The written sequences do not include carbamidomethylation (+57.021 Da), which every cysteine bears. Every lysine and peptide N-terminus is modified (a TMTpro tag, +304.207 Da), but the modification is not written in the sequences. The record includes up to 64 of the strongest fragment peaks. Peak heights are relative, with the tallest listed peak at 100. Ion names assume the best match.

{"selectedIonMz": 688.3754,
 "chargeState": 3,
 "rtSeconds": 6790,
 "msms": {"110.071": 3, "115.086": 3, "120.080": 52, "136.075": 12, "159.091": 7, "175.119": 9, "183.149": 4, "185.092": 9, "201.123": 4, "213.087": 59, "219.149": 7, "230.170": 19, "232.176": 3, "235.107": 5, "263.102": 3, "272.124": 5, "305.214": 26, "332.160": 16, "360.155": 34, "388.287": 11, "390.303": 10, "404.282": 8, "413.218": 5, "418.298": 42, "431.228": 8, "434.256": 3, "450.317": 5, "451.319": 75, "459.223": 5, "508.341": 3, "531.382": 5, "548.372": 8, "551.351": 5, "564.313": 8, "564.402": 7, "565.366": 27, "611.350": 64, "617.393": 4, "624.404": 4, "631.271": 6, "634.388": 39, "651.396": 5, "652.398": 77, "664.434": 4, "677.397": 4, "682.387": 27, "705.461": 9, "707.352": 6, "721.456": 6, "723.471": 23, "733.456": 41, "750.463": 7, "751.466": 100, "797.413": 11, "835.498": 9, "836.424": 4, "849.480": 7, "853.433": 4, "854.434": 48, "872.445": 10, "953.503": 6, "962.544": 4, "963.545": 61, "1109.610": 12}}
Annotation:
* 120.080 = immonium F
* 185.092 = internal PD-CO
* 213.087 = internal PD
* 235.107 = internal FS
* 263.102 = internal DF
* 272.124 = internal VGD
* 305.214 = cleaved tag
* 360.155 = internal PDF
* 390.303 = a1
* 418.298 = b1
* 431.228 = internal FSVP
* 451.319 = y1
* 459.223 = internal VPDF
* 565.366 = b2
* 611.350 = y2
* 624.404 = a3
* 631.271 = internal PDFVGD
* 634.388 = b3-H2O
* 652.398 = b3
* 682.387 = y3
* 723.471 = a4
* 733.456 = b4-H2O
* 751.466 = b4
* 797.413 = y4
* 836.424 = y5-H2O
* 854.434 = y5
* 953.503 = y6
* 963.545 = b6
Candidate: LFSVPDFVGDACK (very strong)
Modified residues: only the fixed ones; Elemental formula: C82[13C]14H149N17[15N]4O26S; Calculated mass: 2062.1054 Da; Precursor error: -0.5 ppm; Taxon: Mus musculus; Order not shown by the fragments: P5-D6

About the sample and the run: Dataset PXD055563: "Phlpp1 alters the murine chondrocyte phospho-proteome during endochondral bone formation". The sample originates from Mus musculus. Conditions of this sample: material: chondrocytes; extract: total protein (unenriched); fraction: 04. Enzyme used for proteolysis: trypsin. MS used: Orbitrap Fusion Lumos.